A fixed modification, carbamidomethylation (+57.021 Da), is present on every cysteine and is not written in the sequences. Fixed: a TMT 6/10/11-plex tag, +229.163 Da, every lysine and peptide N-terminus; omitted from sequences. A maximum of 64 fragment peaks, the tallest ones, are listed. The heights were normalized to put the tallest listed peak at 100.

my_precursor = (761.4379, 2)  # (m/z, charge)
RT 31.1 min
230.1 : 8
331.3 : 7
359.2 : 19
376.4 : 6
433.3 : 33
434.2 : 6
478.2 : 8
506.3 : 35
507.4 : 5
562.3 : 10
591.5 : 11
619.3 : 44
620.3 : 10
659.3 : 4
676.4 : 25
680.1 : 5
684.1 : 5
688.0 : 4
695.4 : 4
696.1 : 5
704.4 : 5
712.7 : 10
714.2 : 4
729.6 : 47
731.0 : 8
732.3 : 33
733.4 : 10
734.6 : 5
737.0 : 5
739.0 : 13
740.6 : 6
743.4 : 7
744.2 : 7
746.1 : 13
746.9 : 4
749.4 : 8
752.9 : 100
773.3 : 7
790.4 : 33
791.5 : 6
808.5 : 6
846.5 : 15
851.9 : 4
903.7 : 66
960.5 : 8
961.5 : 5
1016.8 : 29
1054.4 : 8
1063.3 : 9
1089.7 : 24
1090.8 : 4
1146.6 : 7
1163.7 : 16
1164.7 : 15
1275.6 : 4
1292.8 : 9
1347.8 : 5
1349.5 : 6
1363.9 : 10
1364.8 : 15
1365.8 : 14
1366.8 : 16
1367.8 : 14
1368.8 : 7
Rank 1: EFILNNEGK
Certainty: 99%
Also possible: -
Modified residues: only the fixed ones; Molecular formula: C63[13C]8H114N14[15N]2O20; Theoretical neutral mass: 1520.8604 Da; Mass error: +0.5 ppm; Share of listed intensity explained: 51%; Cleavages seen: 8 of 8; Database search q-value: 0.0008; Measured neutral mass: 1520.861 Da; Order taken from the database: none
Marked peaks:
230.1 : 8 (unknown)
331.3 : 7 (a1)
359.2 : 19 (b1)
376.4 : 6 (y1)
433.3 : 33 (y2)
434.2 : 6 (y2 isotope)
478.2 : 8 (a2)
506.3 : 35 (b2)
507.4 : 5 (b2 isotope)
562.3 : 10 (y3)
591.5 : 11 (a3)
619.3 : 44 (b3)
620.3 : 10 (b3 isotope)
659.3 : 4 (y4-NH3)
676.4 : 25 (y4)
680.1 : 5 (unknown)
684.1 : 5 (unknown)
688.0 : 4 (unknown)
695.4 : 4 (unknown)
696.1 : 5 (unknown)
704.4 : 5 (a4)
712.7 : 10 (unknown)
714.2 : 4 (unknown)
729.6 : 47 (unknown)
731.0 : 8 (unknown)
732.3 : 33 (b4)
733.4 : 10 (b4 isotope)
734.6 : 5 (unknown)
737.0 : 5 (unknown)
739.0 : 13 (unknown)
740.6 : 6 (unknown)
743.4 : 7 (unknown)
744.2 : 7 (unknown)
746.1 : 13 (unknown)
746.9 : 4 (unknown)
749.4 : 8 (unknown)
752.9 : 100 (unknown)
773.3 : 7 (y5-NH3)
790.4 : 33 (y5)
791.5 : 6 (y5 isotope)
808.5 : 6 (unknown)
846.5 : 15 (b5)
851.9 : 4 (unknown)
903.7 : 66 (y6)
960.5 : 8 (b6)
961.5 : 5 (b6 isotope)
1016.8 : 29 (unknown)
1054.4 : 8 (unknown)
1063.3 : 9 (unknown)
1089.7 : 24 (b7)
1090.8 : 4 (b7 isotope)
1146.6 : 7 (unknown)
1163.7 : 16 (y8)
1164.7 : 15 (unknown)
1275.6 : 4 (unknown)
1292.8 : 9 (unknown)
1347.8 : 5 (unknown)
1349.5 : 6 (unknown)
1363.9 : 10 (unknown)
1364.8 : 15 (unknown)
1365.8 : 14 (unknown)
1366.8 : 16 (unknown)
1367.8 : 14 (unknown)
1368.8 : 7 (unknown)

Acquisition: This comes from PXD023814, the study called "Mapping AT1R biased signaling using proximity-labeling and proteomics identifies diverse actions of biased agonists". In terms of species, the sample is from Homo sapiens. Sample conditions: material: cells (streptavidin-enriched proximity-labeled proteins); genotype: doxycycline-inducible AT1R-APEX overexpression; extract: biotin-streptavidin enrichment; method: TMT multiplexed labeling, Orbitrap. The peptides result from digestion with trypsin. Ions fragmented via CID. Fragment m/z values are accurate only to about 0.5.